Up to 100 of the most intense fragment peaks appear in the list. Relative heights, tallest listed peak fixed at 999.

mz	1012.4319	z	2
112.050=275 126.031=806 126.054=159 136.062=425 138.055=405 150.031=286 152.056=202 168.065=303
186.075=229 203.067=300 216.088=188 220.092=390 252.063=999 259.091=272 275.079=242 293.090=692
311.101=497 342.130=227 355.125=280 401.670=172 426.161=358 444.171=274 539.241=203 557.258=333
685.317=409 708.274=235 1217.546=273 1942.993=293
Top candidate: EENALQSESQTVEETENS
Certainty: 0.90
Modified residues: none | Molecular formula: C79H126N22O40 | Monoisotopic mass: 2022.8502 Da | Precursor mass error: -0.5 ppm | Backbone bonds with an ion: 7 of 17 | Termini: one end was not made by the enzyme | Order not fixed by the main ion series: N3-A4, S7-T11, E13-E16, N17-S18
Identified fragments:
220.092,y2
708.274,y6
259.091,b2
444.171,b4
557.258,b5
685.317,b6
1217.546,b11
203.067,y2-17
355.125,b3-18
426.161,b4-18
539.241,b5-18

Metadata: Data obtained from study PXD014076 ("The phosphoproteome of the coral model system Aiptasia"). Species sampled: Exaiptasia diaphana. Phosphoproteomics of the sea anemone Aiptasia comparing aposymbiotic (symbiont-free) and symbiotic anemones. Enzyme used for proteolysis: trypsin. Where isotope peaks gave a fragment's charge, it was converted to its singly charged m/z.